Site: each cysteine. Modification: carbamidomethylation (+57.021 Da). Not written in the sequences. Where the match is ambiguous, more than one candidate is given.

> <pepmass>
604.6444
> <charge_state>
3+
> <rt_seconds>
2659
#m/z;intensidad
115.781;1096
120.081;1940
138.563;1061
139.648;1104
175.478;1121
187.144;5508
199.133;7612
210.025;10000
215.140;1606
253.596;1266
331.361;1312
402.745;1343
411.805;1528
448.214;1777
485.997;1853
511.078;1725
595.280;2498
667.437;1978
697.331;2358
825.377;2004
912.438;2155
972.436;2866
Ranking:
  TLALAQEIFETFTGDR: 0.90
Elemental formula: C81H126N20O27 | Monoisotopic mass: 1810.9101 Da | Protein match: HAM1-like N-terminal domain-containing protein (ACA1_157970, L8H976) | Residues: 405-420 | Species: Acanthamoeba castellanii
Annotation: imm. F 120.081, a2 187.144, b2 215.140, y4 448.214, y5 595.280, y7 825.377, y8 972.436

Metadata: The sample analysed here came from Acanthamoeba castellanii str. Neff. The sample: strain: Neff; material: purified mature cyst walls. The enzyme used for digestion was trypsin.